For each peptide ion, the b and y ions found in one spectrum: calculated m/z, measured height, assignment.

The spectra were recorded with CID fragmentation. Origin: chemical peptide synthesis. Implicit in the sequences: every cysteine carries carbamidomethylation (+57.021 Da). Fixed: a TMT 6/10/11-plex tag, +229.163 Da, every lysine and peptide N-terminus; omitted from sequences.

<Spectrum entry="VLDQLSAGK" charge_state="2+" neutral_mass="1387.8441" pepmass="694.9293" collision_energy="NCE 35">
<Mz>329.239 376.276 433.297 442.323 504.334 557.350 591.366 685.408 704.450 798.492 832.509 885.524 947.536 956.561 1013.583 1060.620</Mz>
<abundance>190 60 180 120 140 999 350 230 130 200 609 90 200 70 40 280</abundance>
<assignment>"b1" "y1" "y2" "b2" "y3" "b3" "y4" "b4" "y5" "b5" "y6" "b6" "y7" "b7" "b8" "y8"</assignment>
</Spectrum>

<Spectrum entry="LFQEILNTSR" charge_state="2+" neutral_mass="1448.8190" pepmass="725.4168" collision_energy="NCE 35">
<Mz>262.151 343.254 363.199 416.730 477.242 490.323 590.326 618.381 703.410 747.424 832.452 860.508 960.511 973.592 1087.635 1107.579 1188.683 1275.715</Mz>
<abundance>40 450 50 10 120 380 280 360 999 819 360 669 390 509 260 999 80 110</abundance>
<assignment>"y2" "b1" "y3" "y7 2+" "y4" "b2" "y5" "b3" "y6" "b4" "y7" "b5" "y8" "b6" "b7" "y9" "b8" "b9"</assignment>
</Spectrum>

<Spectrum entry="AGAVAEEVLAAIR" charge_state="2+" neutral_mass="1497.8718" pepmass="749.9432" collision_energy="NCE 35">
<Mz>288.203 301.207 358.229 359.240 429.266 430.277 528.334 543.361 599.371 642.430 728.414 771.472 857.457 900.515 956.525 971.552 1069.609 1070.620 1140.646 1141.658 1198.679 1211.683 1324.767</Mz>
<abundance>20 250 280 90 999 210 729 140 420 639 559 490 979 320 569 939 350 689 350 310 659 400 190</abundance>
<assignment>"y2" "b1" "b2" "y3" "b3" "y4" "b4" "y5" "b5" "y6" "b6" "y7" "b7" "y8" "b8" "y9" "b9" "y10" "b10" "y11" "y12" "b11" "b12"</assignment>
</Spectrum>

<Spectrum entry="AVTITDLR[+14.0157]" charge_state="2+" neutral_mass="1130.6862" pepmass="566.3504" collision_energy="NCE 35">
<Mz>189.135 301.207 302.219 400.276 501.323 614.407 715.455 732.425 830.482 831.493 943.566</Mz>
<abundance>30 20 769 30 20 30 10 20 999 310 30</abundance>
<assignment>"y1" "b1" "y2" "b2" "b3" "b4" "b5" "y6" "b6" "y7" "b7"</assignment>
</Spectrum>

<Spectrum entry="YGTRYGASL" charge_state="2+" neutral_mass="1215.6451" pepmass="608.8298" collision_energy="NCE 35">
<Mz>219.134 354.206 393.234 412.717 435.737 450.255 464.248 499.766 510.256 543.282 551.303 666.357 707.404 767.405 824.426 927.489 998.526 1085.558</Mz>
<abundance>60 170 130 30 30 50 90 170 70 999 440 50 50 70 360 20 40 30</abundance>
<assignment>"y2" "b4 2+" "b1" "y8 2+" "b5 2+" "b2" "b6 2+" "b7 2+" "y5" "b8 2+" "b3" "y6" "b4" "y7" "y8" "b6" "b7" "b8"</assignment>
</Spectrum>

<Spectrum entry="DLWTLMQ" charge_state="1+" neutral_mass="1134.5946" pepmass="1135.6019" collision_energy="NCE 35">
<Mz>345.197 458.281 644.361 745.408 858.492 989.533</Mz>
<abundance>70 120 290 350 789 999</abundance>
<assignment>"b1" "b2" "b3" "b4" "b5" "b6"</assignment>
</Spectrum>

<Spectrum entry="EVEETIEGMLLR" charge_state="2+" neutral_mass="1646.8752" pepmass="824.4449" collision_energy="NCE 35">
<Mz>288.203 359.213 401.287 458.281 531.287 532.328 587.324 589.349 595.808 645.342 716.366 718.392 817.414 831.476 930.498 932.523 1059.541 1061.566 1116.562 1190.609 1247.603 1289.677 1360.687 1473.771</Mz>
<abundance>20 450 70 250 50 60 450 999 20 20 450 190 130 90 240 410 679 480 280 400 250 400 210 170</abundance>
<assignment>"y2" "b1" "y3" "b2" "y9 2+" "y4" "b3" "y5" "y10 2+" "y11 2+" "b4" "y6" "b5" "y7" "b6" "y8" "b7" "y9" "b8" "y10" "b9" "y11" "b10" "b11"</assignment>
</Spectrum>

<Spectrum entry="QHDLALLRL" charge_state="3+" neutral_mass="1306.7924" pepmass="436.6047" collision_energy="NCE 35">
<Mz>201.147 248.147 288.203 305.661 358.229 362.203 397.722 401.287 454.264 475.793 495.288 514.371 585.408 610.315 698.492 794.436 813.519</Mz>
<abundance>30 120 20 999 60 609 390 160 70 10 100 320 539 90 170 10 60</abundance>
<assignment>"y3 2+" "b2 2+" "y2" "b3 2+" "b1" "b4 2+" "b5 2+" "y3" "b6 2+" "y8 2+" "b2" "y4" "y5" "b3" "y6" "b5" "y7"</assignment>
</Spectrum>

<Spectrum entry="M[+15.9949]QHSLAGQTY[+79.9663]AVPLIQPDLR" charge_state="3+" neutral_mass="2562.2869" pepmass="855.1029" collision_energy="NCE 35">
<Mz>288.203 377.206 457.242 476.285 500.283 549.782 600.306 628.341 642.323 721.820 729.355 733.376 741.425 757.339 797.405 806.873 842.439 911.942 913.476 917.977 951.562 968.484 970.498 1032.513 1050.631 1098.556 1121.668 1138.553 1364.697 1465.745 1612.739</Mz>
<abundance>50 20 20 20 60 40 30 90 20 100 20 140 50 490 30 999 30 20 40 10 619 40 10 80 40 20 30 20 20 30 20</abundance>
<assignment>"y2" "b1" "b6 2+" "y8 2+" "y4" "b8 2+" "b9 2+" "y5" "b3" "b10 2+" "b4" "y12 2+" "y6" "b11 2+" "y13 2+" "b12 2+" "b5" "b14 2+" "b6" "y16 2+" "y8" "b15 2+" "b7" "b16 2+" "y9" "b8" "y10" "b18 2+" "y11" "y12" "b12"</assignment>
</Spectrum>

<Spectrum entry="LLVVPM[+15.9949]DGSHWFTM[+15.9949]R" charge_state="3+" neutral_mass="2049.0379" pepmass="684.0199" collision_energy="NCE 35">
<Mz>322.154 343.254 423.202 447.208 456.338 490.724 519.235 555.407 570.270 576.748 647.855 650.266 654.475 698.792 740.895 748.326 756.350 797.861 814.429 854.403 864.953 893.409 898.563 938.470 980.441 1013.590 1037.462 1070.612 1152.489 1157.644 1396.577</Mz>
<abundance>17 67 83 233 117 67 483 383 233 17 183 17 999 466 67 50 333 17 117 50 33 83 33 50 33 266 50 33 50 67 33</abundance>
<assignment>"y2" "b1" "y3" "y6 2+" "b2" "y7 2+" "y8 2+" "b3" "y4" "y9 2+" "b10 2+" "y10 2+" "b4" "y11 2+" "b11 2+" "y12 2+" "y5" "y13 2+" "b12 2+" "y14 2+" "b13 2+" "y6" "b6" "b14 2+" "y7" "b7" "y8" "b8" "y9" "b9" "y11"</assignment>
</Spectrum>

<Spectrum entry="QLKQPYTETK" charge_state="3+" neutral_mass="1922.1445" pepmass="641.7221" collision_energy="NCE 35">
<Mz>358.229 376.276 414.789 471.313 477.323 478.818 484.269 527.345 606.366 608.876 659.400 707.414 723.922 726.927 774.445 783.469 828.571 870.477 956.629 967.530 1095.588</Mz>
<abundance>222 139 513 139 361 999 42 125 250 680 166 541 389 319 180 527 83 125 153 694 69</abundance>
<assignment>"b1" "y1" "b3 2+" "b2" "y2" "b4 2+" "y6 2+" "b5 2+" "y3" "b6 2+" "b7 2+" "y4" "b8 2+" "y8 2+" "b9 2+" "y9 2+" "b3" "y5" "b4" "y6" "y7"</assignment>
</Spectrum>

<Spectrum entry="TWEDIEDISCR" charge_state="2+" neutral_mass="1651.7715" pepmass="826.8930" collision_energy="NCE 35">
<Mz>331.218 335.150 422.182 446.713 517.297 535.266 646.340 650.293 661.788 761.367 779.335 874.451 892.419 1003.493 1007.446 1118.520 1136.489 1231.604 1318.636 1322.568 1478.667</Mz>
<abundance>90 20 60 10 80 999 170 230 20 829 130 130 619 210 200 979 90 150 50 140 80</abundance>
<assignment>"b1" "y2" "y3" "y7 2+" "b2" "y4" "b3" "y5" "y10 2+" "b4" "y6" "b5" "y7" "b6" "y8" "b7" "y9" "b8" "b9" "y10" "b10"</assignment>
</Spectrum>